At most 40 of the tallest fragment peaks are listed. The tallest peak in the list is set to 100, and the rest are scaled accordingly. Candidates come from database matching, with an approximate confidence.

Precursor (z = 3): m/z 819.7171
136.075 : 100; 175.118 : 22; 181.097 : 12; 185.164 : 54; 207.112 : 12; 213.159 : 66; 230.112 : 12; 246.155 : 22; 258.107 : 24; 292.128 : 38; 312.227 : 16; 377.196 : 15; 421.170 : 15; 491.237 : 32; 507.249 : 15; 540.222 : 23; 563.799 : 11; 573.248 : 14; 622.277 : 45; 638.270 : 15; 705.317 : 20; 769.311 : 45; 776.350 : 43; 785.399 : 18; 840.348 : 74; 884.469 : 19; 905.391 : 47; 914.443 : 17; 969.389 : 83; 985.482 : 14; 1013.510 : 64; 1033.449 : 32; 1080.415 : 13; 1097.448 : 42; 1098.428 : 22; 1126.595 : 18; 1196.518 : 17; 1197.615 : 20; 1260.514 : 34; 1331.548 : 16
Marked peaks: 136.075 -> immonium Y, 175.118 -> y1, 185.164 -> a2, 213.159 -> b2, 230.112 -> TQ internal, 246.155 -> y2, 258.107 -> QE internal, 292.128 -> YQ internal, 312.227 -> b3, 377.196 -> y3, 421.170 -> YQE internal, 491.237 -> y4, 540.222 -> y9-H2O^2, 622.277 -> y5, 705.317 -> y6-CH4SO, 769.311 -> y6, 776.350 -> y7-CH4SO, 785.399 -> b7, 840.348 -> y7, 884.469 -> b8, 905.391 -> y8-CH4SO, 969.389 -> y8, 1013.510 -> b9, 1033.449 -> y9-CH4SO, 1080.415 -> y9-NH3, 1097.448 -> y9, 1126.595 -> b10, 1196.518 -> y10-CH4SO, 1260.514 -> y10, 1331.548 -> y11
Peptide call: LVVTQEDVELAYQEAM[Oxidation]MNMAR
Match confidence: more likely than not
Could also be: LVVTQEDVELAYQEAMM[Oxidation]NMAR (less likely)
The site of the modification is ambiguous.
Protein: Selenide, water dikinase 1 (SEPHS1, P49903); Protein's organism: Homo sapiens

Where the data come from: The sample comes from Homo sapiens. Proteins were cut into peptides with trypsin. Fragmentation: HCD.